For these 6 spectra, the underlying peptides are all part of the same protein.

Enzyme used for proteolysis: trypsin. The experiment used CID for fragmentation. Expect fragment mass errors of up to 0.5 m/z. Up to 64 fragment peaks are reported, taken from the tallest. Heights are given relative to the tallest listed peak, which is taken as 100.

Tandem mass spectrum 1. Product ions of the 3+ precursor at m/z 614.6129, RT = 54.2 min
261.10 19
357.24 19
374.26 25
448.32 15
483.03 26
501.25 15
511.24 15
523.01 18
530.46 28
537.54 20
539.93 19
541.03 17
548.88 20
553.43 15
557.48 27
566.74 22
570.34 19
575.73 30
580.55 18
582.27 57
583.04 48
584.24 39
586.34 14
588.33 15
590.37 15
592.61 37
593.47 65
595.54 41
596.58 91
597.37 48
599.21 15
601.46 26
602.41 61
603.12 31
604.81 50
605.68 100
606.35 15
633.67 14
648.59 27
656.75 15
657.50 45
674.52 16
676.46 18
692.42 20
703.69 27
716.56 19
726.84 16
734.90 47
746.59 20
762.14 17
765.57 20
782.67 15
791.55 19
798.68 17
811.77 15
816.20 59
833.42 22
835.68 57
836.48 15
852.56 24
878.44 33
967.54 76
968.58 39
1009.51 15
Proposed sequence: EGNDLYGEMSESGVINK
How sure: 99%
Alternative assignments: nothing close
Fragment assignments:
| m/z | ion |
|---|---|
| 261.10 | y2+ |
| 374.26 | y3+ |
| 530.46 | y5+ |
| 746.59 | y7+ |
| 833.42 | y8+ |
| 483.03 | y9++ |
| 575.73 | y11++ |
| 657.50 | y12++ |
| 692.42 | b6+ |
| 878.44 | b8+ |
| 1009.51 | b9+ |
| 548.88 | b10++ |
| 656.75 | b12++ |
| 734.90 | b14++ |
| 791.55 | b15++ |
| 357.24 | y3-NH3+ |
| 511.24 | b5-H2O+ |
| 539.93 | b10-H2O++ |
| 676.46 | b13-H2O++ |

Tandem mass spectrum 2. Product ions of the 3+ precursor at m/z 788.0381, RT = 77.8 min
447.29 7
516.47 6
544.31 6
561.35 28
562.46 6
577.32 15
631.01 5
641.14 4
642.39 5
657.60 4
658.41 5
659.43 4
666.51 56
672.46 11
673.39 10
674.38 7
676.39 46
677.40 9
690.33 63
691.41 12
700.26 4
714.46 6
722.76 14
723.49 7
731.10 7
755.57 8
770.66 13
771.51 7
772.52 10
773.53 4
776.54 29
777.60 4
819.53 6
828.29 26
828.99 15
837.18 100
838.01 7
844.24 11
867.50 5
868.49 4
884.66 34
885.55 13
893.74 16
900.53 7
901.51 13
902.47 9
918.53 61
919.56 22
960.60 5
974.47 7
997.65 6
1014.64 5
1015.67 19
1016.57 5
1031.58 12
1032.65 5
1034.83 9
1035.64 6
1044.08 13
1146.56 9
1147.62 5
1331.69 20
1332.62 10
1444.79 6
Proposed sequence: FEDGQLPDLMNAIEIDNNGTR
How sure: 99%
Alternative assignments: nothing close
Fragment assignments:
| m/z | ion |
|---|---|
| 447.29 | y4+ |
| 561.35 | y5+ |
| 676.39 | y6+ |
| 918.53 | y8+ |
| 1031.58 | y9+ |
| 516.47 | y9++ |
| 731.10 | y13++ |
| 837.18 | y15++ |
| 893.74 | y16++ |
| 577.32 | b5+ |
| 690.33 | b6+ |
| 1146.56 | b10+ |
| 631.01 | b11++ |
| 1331.69 | b12+ |
| 666.51 | b12++ |
| 1444.79 | b13+ |
| 844.24 | b15++ |
| 544.31 | y5-NH3+ |
| 658.41 | y6-H2O+ |
| 772.52 | y7-NH3+ |
| 900.53 | y8-H2O+ |
| 1014.64 | y9-NH3+ |
| 884.66 | y16-H2O++ |
| 672.46 | b6-H2O+ |
| 722.76 | b13++ or y13-NH3++ |
| 901.51 | b16++ or y8-NH3+ |
| 1015.67 | b18++ or b9+ |
| 562.46 | y5+ isotope |
| 677.40 | y6+ isotope |
| 691.41 | b6+ isotope |
| 773.53 | y7-NH3+ isotope |
| 919.56 | y8+ isotope |
| 1032.65 | y9+ isotope |
| 1147.62 | b10+ isotope |
| 1332.62 | b12+ isotope |

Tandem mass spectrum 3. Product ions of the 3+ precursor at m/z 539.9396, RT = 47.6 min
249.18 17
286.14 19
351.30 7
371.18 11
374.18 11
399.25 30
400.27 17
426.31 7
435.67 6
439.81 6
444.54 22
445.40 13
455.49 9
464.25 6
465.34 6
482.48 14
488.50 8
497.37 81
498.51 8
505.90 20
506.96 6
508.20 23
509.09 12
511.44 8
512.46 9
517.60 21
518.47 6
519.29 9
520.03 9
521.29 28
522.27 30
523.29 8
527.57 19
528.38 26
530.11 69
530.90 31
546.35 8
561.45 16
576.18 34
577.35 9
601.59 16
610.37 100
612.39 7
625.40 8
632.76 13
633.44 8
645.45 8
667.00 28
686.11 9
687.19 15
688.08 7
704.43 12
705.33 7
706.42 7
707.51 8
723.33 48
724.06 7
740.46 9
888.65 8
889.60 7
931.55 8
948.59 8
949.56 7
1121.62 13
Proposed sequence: TALIFGQM[Oxidation]DQPPGAR
How sure: 99%
Alternative assignments: nothing close
Fragment assignments:
| m/z | ion |
|---|---|
| 249.18 | y5++ |
| 625.40 | y6+ |
| 740.46 | y7+ |
| 444.54 | y8++ |
| 508.20 | y9++ |
| 667.00 | y12++ |
| 723.33 | y13++ |
| 399.25 | b4+ |
| 546.35 | b5+ |
| 439.81 | b8++ |
| 1121.62 | b10+ |
| 561.45 | b10++ |
| 687.19 | b13++ |
| 488.50 | b9-H2O++ |
| 286.14 | b3+ or y3-NH3+ |
| 371.18 | y7++ or a4+ |
| 497.37 | y5+ or b9++ |
| 528.38 | b5-H2O+ or y10-NH3++ |

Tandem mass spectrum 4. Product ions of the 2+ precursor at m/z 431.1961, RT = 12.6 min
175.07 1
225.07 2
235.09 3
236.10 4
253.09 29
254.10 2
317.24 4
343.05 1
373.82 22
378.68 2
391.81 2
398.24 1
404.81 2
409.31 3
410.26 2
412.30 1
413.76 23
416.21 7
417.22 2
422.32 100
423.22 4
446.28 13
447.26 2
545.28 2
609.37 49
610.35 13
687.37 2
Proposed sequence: DHYEAAR
How sure: 99%
Alternative assignments: nothing close
Fragment assignments:
| m/z | ion |
|---|---|
| 317.24 | y3+ |
| 446.28 | y4+ |
| 609.37 | y5+ |
| 373.82 | y6++ |
| 253.09 | b2+ |
| 416.21 | b3+ |
| 545.28 | b4+ |
| 235.09 | b2-H2O+ |
| 236.10 | b2-NH3+ |
| 225.07 | a2+ |
| 422.32 | precursor-H2O++ |
| 417.22 | b3+ isotope |
| 447.26 | y4+ isotope |
| 610.35 | y5+ isotope |

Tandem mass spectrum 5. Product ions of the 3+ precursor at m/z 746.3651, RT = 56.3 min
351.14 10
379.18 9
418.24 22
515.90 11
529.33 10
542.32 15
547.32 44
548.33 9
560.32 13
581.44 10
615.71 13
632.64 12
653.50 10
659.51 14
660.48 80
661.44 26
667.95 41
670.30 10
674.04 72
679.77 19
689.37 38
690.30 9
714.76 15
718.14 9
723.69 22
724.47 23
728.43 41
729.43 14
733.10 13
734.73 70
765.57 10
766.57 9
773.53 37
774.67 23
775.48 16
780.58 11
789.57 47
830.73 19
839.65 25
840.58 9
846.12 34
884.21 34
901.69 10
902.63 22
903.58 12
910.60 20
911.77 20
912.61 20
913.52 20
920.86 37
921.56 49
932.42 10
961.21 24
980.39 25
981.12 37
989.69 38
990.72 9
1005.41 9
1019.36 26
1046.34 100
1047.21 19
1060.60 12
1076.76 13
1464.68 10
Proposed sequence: EAPVYEDQQTSSEILETGIK
How sure: 99%
Alternative assignments: nothing close
Fragment assignments:
| m/z | ion |
|---|---|
| 418.24 | y4+ |
| 547.32 | y5+ |
| 660.48 | y6+ |
| 773.53 | y7+ |
| 902.63 | y8+ |
| 1076.76 | y10+ |
| 653.50 | y12++ |
| 839.65 | y15++ |
| 920.86 | y16++ |
| 1019.36 | y18++ |
| 560.32 | b5+ |
| 689.37 | b6+ |
| 932.42 | b8+ |
| 1060.60 | b9+ |
| 581.44 | b10++ |
| 1464.68 | b13+ |
| 733.10 | b13++ |
| 789.57 | b14++ |
| 846.12 | b15++ |
| 910.60 | b16++ |
| 961.21 | b17++ |
| 1046.34 | b19++ |
| 529.33 | y5-H2O+ |
| 379.18 | b4-H2O+ |
| 542.32 | b5-H2O+ |
| 659.51 | b12-H2O++ |
| 780.58 | b14-H2O++ |
| 901.69 | b16-H2O++ |
| 989.69 | y9+ or b18++ |
| 548.33 | y5+ isotope |
| 661.44 | y6+ isotope |
| 690.30 | b6+ isotope |
| 774.67 | y7+ isotope |
| 903.58 | y8+ isotope |

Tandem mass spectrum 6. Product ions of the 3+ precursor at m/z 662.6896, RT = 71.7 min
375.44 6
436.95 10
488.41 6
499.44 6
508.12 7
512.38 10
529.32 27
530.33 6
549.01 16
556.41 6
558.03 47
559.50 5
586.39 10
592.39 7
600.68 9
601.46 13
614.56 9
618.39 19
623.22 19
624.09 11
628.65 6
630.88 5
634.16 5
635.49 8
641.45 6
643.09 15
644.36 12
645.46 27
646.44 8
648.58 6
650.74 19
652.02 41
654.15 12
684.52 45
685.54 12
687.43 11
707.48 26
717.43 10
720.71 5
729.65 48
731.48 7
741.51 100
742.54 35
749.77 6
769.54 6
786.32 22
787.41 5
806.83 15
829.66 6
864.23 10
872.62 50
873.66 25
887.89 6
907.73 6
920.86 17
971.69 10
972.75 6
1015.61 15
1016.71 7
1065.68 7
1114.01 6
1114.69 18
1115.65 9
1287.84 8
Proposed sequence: ATENIGTVTQVMGPVLDIK
How sure: 99%
Alternative assignments: nothing close
Fragment assignments:
| m/z | ion |
|---|---|
| 375.44 | y3+ |
| 488.41 | y4+ |
| 684.52 | y6+ |
| 741.51 | y7+ |
| 872.62 | y8+ |
| 436.95 | y8++ |
| 971.69 | y9+ |
| 650.74 | y12++ |
| 729.65 | y14++ |
| 907.73 | y17++ |
| 529.32 | b5+ |
| 586.39 | b6+ |
| 687.43 | b7+ |
| 1015.61 | b10+ |
| 1114.69 | b11+ |
| 558.03 | b11++ |
| 652.02 | b13++ |
| 806.83 | b16++ |
| 864.23 | b17++ |
| 920.86 | b18++ |
| 641.45 | y12-H2O++ |
| 512.38 | b5-NH3+ |
| 769.54 | b8-NH3+ |
| 499.44 | b10-H2O++ |
| 549.01 | b11-H2O++ |
| 614.56 | b12-H2O++ |
| 643.09 | b13-H2O++ |
| 530.33 | b5+ isotope |
| 685.54 | y6+ isotope |
| 742.54 | y7+ isotope |
| 873.66 | y8+ isotope |
| 972.75 | y9+ isotope |
| 1016.71 | b10+ isotope |
| 1115.65 | b11+ isotope |

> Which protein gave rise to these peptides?
ATP synthase subunit beta (atpD, A0A1M6BYC6, Butyrivibrio fibrisolvens).

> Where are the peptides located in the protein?
ATENIGTVTQVMGPVLDIK (2-20), FEDGQLPDLMNAIEIDNNGTR (21-41), EAPVYEDQQTSSEILETGIK (116-135), EGNDLYGEMSESGVINK (189-205), TALIFGQMDQPPGAR (206-220), DHYEAAR (357-363).

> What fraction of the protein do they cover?
The sequence coverage is 99 of 464 residues, equal to 21%.